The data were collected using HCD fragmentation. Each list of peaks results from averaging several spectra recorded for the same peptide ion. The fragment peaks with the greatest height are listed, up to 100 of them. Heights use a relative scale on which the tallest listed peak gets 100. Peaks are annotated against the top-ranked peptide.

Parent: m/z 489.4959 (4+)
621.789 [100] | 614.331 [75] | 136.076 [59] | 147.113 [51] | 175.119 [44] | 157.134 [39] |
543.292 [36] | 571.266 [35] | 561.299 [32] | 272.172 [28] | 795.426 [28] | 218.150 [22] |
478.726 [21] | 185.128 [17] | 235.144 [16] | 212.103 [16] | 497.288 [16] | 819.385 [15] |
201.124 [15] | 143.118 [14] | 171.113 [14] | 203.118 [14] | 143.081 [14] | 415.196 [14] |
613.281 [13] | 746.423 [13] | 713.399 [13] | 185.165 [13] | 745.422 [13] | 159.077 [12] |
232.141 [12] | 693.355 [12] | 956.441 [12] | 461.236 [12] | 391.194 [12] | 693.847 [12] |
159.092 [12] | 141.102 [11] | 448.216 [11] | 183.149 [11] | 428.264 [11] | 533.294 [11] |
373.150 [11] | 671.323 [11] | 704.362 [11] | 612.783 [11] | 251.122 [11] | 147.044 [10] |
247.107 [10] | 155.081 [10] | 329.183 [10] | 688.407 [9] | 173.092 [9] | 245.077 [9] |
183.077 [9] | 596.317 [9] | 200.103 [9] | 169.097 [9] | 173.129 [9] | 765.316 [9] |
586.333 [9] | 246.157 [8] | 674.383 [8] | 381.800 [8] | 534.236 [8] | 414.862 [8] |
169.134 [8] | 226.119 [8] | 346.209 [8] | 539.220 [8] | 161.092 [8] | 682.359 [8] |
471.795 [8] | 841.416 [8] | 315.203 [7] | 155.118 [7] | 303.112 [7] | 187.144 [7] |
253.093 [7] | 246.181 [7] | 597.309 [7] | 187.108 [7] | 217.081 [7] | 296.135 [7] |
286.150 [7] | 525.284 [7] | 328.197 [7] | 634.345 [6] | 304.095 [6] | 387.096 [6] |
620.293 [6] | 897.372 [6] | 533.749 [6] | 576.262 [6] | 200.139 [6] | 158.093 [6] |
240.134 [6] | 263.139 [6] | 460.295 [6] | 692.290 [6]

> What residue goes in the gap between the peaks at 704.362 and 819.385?
The separation is 115.023, consistent with aspartate (D) at residue mass 115.027.

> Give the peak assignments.
- y1+, 147.11
- immonium W, 159.09
- y2-H2O+, 200.14
- y2-NH3+, 201.12
- y2+, 218.15
- y3-H2O+, 328.20
- y3-NH3+, 329.18
- y3+, 346.21
- internal-WDA, 373.15
- y11+++, 414.86
- internal-LWD, 415.20
- b3+, 428.26
- y4+, 461.24
- y8++, 478.73
- b4-H2O+, 525.28
- y9-H2O++, 533.75
- y9-NH3++, 534.24
- b4+, 543.29
- y10++, 571.27
- y5+, 576.26
- a5+, 586.33
- b5-H2O+, 596.32
- b5-NH3+, 597.31
- y11-H2O++, 612.78
- y11-NH3++, 613.28
- b5+, 614.33
- y11++, 621.79
- y12++, 671.32
- y6+, 704.36
- b6+, 713.40
- y7+, 819.39
- y8+, 956.44

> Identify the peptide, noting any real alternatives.
KLWDAVTGQHDKDDQAK
ID confidence: 0.99
Alternatives: -

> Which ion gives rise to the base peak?
You are looking at y11++ at m/z 621.789, which corresponds to the last 11 residues (TGQHDKDDQAK), charge 2+.

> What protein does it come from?
Potassium binding protein Kbp (kbp, P0ADE6), residues 13 to 29.

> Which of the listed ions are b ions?
b3, b4, b5 and b6.

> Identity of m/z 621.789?
The peak at m/z 621.789 comes from y11++, that is, the last 11 residues (TGQHDKDDQAK), charge 2+.